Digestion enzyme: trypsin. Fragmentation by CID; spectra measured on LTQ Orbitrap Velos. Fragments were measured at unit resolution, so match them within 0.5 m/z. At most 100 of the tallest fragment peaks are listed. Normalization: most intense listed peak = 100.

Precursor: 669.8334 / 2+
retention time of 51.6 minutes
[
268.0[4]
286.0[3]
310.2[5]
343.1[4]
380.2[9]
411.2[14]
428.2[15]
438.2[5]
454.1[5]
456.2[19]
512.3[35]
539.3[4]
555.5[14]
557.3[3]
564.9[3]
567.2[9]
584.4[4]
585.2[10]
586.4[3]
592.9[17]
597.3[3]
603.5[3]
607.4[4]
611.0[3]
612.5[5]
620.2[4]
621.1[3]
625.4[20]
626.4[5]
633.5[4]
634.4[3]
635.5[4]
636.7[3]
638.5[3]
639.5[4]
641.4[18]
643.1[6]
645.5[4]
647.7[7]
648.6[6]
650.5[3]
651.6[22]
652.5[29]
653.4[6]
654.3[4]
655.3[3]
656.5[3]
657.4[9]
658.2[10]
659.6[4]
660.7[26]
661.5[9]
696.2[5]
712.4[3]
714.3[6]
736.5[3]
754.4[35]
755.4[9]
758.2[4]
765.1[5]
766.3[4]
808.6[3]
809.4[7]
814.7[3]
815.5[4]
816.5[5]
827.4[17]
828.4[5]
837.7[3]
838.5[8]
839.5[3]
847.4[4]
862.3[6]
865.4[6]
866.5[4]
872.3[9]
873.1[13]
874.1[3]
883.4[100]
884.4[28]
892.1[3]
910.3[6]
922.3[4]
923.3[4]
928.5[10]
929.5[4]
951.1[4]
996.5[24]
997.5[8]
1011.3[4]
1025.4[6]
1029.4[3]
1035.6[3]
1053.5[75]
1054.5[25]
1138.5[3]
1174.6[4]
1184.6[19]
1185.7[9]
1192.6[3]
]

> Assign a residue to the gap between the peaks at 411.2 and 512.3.
A residue mass of 101.0, that of threonine (T), matches the observed gap of 101.1.

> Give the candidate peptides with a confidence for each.
GPMGLEELTTYK (confidence 99%)

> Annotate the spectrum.
268.0 is b3-H2O | 286.0 is b3 | 310.2 is y2 | 343.1 is b4 | 411.2 is y3 | 428.2 is a5 | 438.2 is b5-H2O | 456.2 is b5 | 512.3 is y4 | 557.3 is a6 | 567.2 is b6-H2O | 585.2 is b6 | 586.4 is b6 M+1 | 592.9 is y10^2 | 607.4 is y5-H2O | 625.4 is y5 | 626.4 is y5 M+1 | 641.4 is y11^2 | 660.7 is precursor-H2O^2 | 696.2 is b7-H2O | 714.3 is b7 | 736.5 is y6-H2O | 754.4 is y6 | 755.4 is y6 M+1 | 809.4 is b8-H2O | 827.4 is b8 | 828.4 is b8 M+1 | 865.4 is y7-H2O | 883.4 is y7 | 884.4 is y7 M+1 | 928.5 is b9 | 929.5 is b9 M+1 | 996.5 is y8 | 997.5 is y8 M+1 | 1029.4 is b10 | 1035.6 is y9-H2O | 1053.5 is y9 | 1054.5 is y9 M+1 | 1174.6 is b11-H2O | 1184.6 is y10 | 1185.7 is y10 M+1 | 1192.6 is b11

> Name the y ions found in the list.
y2, y3, y4, y5, y6, y7, y8, y9, y10 and y11.

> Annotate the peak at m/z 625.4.
The signal at m/z 625.4 is annotated y5: the last 5 residues (LTTYK), charge 1+.

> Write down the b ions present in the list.
b3, b4, b5, b6, b7, b8, b9, b10 and b11.

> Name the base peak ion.
Peak at m/z 883.4, assigned y7: the last 7 residues (EELTTYK), charge 1+.